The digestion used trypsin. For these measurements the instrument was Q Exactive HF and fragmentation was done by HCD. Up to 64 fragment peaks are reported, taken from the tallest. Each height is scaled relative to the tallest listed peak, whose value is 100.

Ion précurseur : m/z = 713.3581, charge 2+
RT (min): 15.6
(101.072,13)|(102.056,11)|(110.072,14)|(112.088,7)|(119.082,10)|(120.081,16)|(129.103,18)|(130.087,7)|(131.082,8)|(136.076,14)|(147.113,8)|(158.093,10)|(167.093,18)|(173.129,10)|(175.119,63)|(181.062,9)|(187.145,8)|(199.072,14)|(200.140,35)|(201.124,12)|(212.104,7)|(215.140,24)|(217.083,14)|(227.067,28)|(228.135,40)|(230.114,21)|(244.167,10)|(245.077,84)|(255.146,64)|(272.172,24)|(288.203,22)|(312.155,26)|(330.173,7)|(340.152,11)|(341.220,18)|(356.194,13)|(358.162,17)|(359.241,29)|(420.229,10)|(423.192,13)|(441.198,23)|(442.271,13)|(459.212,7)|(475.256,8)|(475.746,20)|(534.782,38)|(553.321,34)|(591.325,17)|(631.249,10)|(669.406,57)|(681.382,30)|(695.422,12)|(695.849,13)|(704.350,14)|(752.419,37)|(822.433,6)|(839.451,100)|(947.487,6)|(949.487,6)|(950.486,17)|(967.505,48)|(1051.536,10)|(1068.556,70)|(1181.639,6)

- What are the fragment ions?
  imm. Q (101.072) | a1 (102.056) | imm. H (110.072) | imm. R-NH3 (112.088) | y1-NH3 (158.093) | y1 (175.119) | int. IT-CO (187.145) | int. TQ-H2O (212.104) | int. IT (215.140) | a2 (217.083) | b2-H2O (227.067) | int. TQ (230.114) | b2 (245.077) | y2 (288.203) | b3-H2O (340.152) | b3 (358.162) | y3 (359.241) | y7++ (420.229) | b4-H2O (441.198) | b4 (459.212) | y8-H2O++ (475.256) | y8-NH3++ (475.746) | y9++ (534.782) | y4 (553.321) | y10++ (591.325) | y5 (681.382) | precursor-H2O++ (704.350) | y6 (752.419) | y7 (839.451) | y8-NH3 (950.486) | y8 (967.505) | y9-NH3 (1051.536) | y9 (1068.556) | y10 (1181.639)

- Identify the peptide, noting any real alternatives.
  EDITQSAQH(cam)ALR
Confidence in the match: 90%